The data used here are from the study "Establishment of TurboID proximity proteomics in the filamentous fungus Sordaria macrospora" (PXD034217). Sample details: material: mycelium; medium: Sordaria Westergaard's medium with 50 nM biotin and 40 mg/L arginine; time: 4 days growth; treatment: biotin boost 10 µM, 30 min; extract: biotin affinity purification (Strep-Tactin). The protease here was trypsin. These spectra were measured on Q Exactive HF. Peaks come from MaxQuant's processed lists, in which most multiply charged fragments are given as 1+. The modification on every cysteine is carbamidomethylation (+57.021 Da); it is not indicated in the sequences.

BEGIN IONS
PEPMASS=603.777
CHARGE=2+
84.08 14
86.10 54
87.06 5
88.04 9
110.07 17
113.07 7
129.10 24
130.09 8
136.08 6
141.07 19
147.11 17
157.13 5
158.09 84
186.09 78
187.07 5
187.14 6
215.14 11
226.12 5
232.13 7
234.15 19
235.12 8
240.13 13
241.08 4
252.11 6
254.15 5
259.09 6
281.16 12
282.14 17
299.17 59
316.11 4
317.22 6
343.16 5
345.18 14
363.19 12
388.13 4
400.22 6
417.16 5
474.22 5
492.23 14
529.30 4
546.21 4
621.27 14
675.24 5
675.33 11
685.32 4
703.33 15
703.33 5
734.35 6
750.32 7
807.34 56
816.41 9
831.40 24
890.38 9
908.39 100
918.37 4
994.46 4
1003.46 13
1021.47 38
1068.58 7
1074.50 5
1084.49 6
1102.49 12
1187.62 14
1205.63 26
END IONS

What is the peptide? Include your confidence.
NALTGEEEESK
Confidence in the match: confident, 99%

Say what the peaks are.
84.08 → immonium K-NH3
86.10 → immonium L/I
87.06 → a(1)
129.10 → y(1)-H2O
130.09 → y(1)-NH3
147.11 → y(1)
158.09 → a(2)
186.09 → b(2)
187.07 → int GE
187.14 → int LT-CO
215.14 → int LT
234.15 → y(2)
241.08 → int EE-H2O
259.09 → int EE
281.16 → b(3)-H2O
282.14 → b(3)-NH3
299.17 → b(3)
316.11 → int GEE
345.18 → y(3)-H2O
363.19 → y(3)
388.13 → int EEE
400.22 → b(4)
417.16 → int TGEE
474.22 → y(4)-H2O
492.23 → y(4)
621.27 → y(5)
750.32 → y(6)
807.34 → y(7)
890.38 → y(8)-H2O
908.39 → y(8)
1003.46 → y(9)-H2O
1021.47 → y(9)
1074.50 → y(10)-H2O

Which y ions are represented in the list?
y1, y2, y3, y4, y5, y6, y7, y8 and y9.

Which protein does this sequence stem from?
Ribosomal protein L19 (SMACR_12706, A0A8S8ZZE1), residues 182 to 192.

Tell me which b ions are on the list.
b2, b3 and b4.

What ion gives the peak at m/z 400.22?
The m/z 400.22 peak is b(4), meaning the first 4 residues (NALT), charge 1+.